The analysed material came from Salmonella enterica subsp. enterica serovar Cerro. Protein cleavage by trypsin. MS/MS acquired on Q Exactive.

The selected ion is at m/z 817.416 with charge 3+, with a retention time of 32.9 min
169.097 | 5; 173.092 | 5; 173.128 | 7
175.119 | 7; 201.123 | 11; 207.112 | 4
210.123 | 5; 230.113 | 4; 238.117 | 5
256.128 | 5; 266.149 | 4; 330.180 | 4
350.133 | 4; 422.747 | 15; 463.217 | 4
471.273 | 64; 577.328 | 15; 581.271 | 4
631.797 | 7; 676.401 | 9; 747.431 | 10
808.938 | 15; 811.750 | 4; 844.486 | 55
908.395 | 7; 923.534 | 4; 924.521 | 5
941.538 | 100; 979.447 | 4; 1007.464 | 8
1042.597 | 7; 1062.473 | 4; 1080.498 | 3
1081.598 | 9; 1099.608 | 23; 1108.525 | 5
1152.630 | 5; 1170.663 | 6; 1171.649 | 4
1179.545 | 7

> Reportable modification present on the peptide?
No modification to report.

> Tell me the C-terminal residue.
Arginine, R.

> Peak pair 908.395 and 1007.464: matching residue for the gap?
Observed difference: 99.069. Matching residue: valine (V). Residue mass: 99.068.

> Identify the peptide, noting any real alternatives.
* ISFDSDKDVTATAGTPPAVTTLSR (99%)

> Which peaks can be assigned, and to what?
y9+: 941.538
y9++: 471.273
y8+: 844.486
y11+: 1099.608
y8++: 422.747
y5+: 577.328
b2+: 201.123
y7+: 747.431
y6+: 676.401
y11-H2O+: 1081.598
b9+: 1007.464
b12-H2O++: 631.797
a2+: 173.128
b8+: 908.395
b11+: 1179.545
y10+: 1042.597
y1+: 175.119
y9-NH3+: 924.521
PA internal: 169.097
TA internal: 173.092
GTP-H2O internal: 238.117
b10+: 1108.525
GTP internal: 256.128
y12-H2O+: 1152.630
PPA internal: 266.149
SFD internal: 350.133
b4+: 463.217
p-NH3+++: 811.750
TAG internal: 230.113
y9-H2O+: 923.534
b11-H2O++: 581.271
b3-H2O+: 330.180